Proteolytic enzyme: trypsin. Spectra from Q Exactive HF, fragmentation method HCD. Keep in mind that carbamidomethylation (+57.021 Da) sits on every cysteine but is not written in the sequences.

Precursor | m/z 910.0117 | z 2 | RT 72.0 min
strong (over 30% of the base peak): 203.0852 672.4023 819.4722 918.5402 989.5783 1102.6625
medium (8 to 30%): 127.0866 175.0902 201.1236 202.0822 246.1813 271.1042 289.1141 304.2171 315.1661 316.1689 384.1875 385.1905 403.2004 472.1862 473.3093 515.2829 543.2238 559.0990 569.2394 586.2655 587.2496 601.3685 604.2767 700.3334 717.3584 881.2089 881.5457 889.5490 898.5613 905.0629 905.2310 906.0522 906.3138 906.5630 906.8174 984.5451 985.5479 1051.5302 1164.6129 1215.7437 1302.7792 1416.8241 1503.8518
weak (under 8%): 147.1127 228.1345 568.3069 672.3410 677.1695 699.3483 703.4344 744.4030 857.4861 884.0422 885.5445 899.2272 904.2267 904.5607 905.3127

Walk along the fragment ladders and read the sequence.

With a charge of 2+, the precursor at m/z 910.0117 amounts to 1818.009 Da as a neutral molecule.

Starting from water plus a proton (19.018), the y series reads from the C-terminus:
y1 147.1127: +128.0949 = K
y2 246.1813: +99.0686 = V
y4 473.3093: +227.1280 = a gap that fits A + R, or L/I + N, or Q + V (order open)
y5 601.3685: +128.0592 = Q
y6 672.4023: +71.0338 = A
y7 819.4722: +147.0699 = F
y8 918.5402: +99.0680 = V
y9 989.5783: +71.0381 = A
y10 1102.6625: +113.0842 = L/I
y11 1215.7437: +113.0812 = L/I
y12 1302.7792: +87.0355 = S
y13 1416.8241: +114.0449 = N
y14 1503.8518: +87.0277 = S
Last y ion to MH+: 315.16 = a stretch of undetermined residues

b ladder, read from the N-terminal end, beginning with a proton (1.007):
b2 203.0852: +202.0779 = a gap that fits A + M, or D + S, or T + T (order open)
b3 316.1689: +113.0837 = L/I
b4 403.2004: +87.0315 = S
b6 604.2767: +201.0763 = a gap that fits N + S (order open)
b7 717.3584: +113.0817 = L/I

Result: [gap 202.0779]LSNSLLAVFAQ[gap 227.1280]VK, incomplete where a mass is shown. Each L may be isoleucine.

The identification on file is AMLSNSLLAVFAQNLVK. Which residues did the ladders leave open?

AM weighs 202.078, for the gap of 202.0779.
NL weighs 227.127, for the gap of 227.1280.
Whole peptide: calculated 1818.007 Da, measured 1818.009.

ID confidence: confident
Annotation:
147.1127: y(1)
175.0902: a(2)
201.1236: internal-LS
202.0822: internal-SN
203.0852: b(2)
228.1345: internal-NL
246.1813: y(2)
271.1042: internal-SNS-H2O
289.1141: internal-SNS
315.1661: internal-LSN
316.1689: b(3)
385.1905: b(4)-H2O
403.2004: b(4)
473.3093: y(4)
586.2655: b(6)-H2O
587.2496: b(6)-NH3
601.3685: y(5)
604.2767: b(6)
672.4023: y(6)
699.3483: b(7)-H2O
700.3334: b(7)-NH3
717.3584: b(7)
819.4722: y(7)
918.5402: y(8)
989.5783: y(9)
1102.6625: y(10)
1215.7437: y(11)
1302.7792: y(12)
1416.8241: y(13)
1503.8518: y(14)